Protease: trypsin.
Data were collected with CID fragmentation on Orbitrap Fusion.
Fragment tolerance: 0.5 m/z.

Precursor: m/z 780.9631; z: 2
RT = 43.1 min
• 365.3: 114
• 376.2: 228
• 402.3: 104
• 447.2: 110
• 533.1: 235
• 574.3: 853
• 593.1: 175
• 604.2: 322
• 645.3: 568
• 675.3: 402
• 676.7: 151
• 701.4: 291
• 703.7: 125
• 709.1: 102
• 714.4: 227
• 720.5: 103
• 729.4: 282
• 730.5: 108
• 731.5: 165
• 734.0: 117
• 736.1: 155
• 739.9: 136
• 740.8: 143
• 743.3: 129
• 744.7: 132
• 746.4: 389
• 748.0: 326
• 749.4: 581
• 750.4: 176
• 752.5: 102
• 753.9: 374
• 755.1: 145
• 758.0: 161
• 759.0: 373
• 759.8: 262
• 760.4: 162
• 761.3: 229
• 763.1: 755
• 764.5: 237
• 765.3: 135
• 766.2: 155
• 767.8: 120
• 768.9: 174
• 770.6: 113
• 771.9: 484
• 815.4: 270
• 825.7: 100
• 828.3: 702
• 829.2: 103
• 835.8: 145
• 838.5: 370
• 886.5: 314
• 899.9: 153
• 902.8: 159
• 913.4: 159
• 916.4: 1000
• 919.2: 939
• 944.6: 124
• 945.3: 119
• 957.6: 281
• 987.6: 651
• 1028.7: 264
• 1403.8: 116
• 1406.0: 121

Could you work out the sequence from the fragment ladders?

Precursor m/z 780.9631, charge 2+, neutral mass 1559.912 Da.

For the y series, read from the C-terminus and start from water plus a proton (19.018):
y1 376.2: +357.2 = K(+229.16)
y3 574.3: +198.1 = a gap that fits P + T, or V + V (order open)
y4 645.3: +71.0 = A
y? 815.4: +170.1 = a gap that fits A + V, or G + L/I (order open)
y? 886.5: +71.1 = A
y? 957.6: +71.1 = A
y? 1028.7: +71.1 = A
MH+ minus the last y ion: 532.2 = a gap that fits F + R, or M(+15.99) + R, after taking off the terminal +229.16 (order open)

Take a proton (1.007) as the start and read the b series from the N-terminus:
b2 402.3: +401.3 = a gap that fits A + T, or D + G, after taking off the terminal +229.16 (order open)
b3 533.1: +130.8 = M
b4 604.2: +71.1 = A
b5 675.3: +71.1 = A
b6 746.4: +71.1 = A
b? 916.4: +170.0 = a gap that fits A + V, or G + L/I (order open)
b? 987.6: +71.2 = A
What remains between the final b ion and the whole peptide (MH+, less water)? 555.3 = a gap, left open

So far the sequence reads <401.3>MAAA<170.0>A<198.1>K(tmt), with masses in place of the unread parts.

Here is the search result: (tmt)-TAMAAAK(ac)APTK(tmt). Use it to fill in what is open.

(tmt)-TA accounts for the 401.3 gap (calc. 401.248).
K(ac) accounts for the 170.0 gap (calc. 170.106).
PT accounts for the 198.1 gap (calc. 198.100).
The peptide's calculated mass is 1559.911 Da.

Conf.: 0.99
Ion assignments: 376.2: y1 +K(tmt); 574.3: y3 +PT; 645.3: y4 +A; 815.4: y5 +K(ac); 886.5: y6 +A; 957.6: y7 +A; 1028.7: y8 +A; 402.3: b2 +(tmt)-TA; 533.1: b3 +M; 604.2: b4 +A; 675.3: b5 +A; 746.4: b6 +A; 916.4: b7 +K(ac); 987.6: b8 +A; 771.9: prec-H2O 2+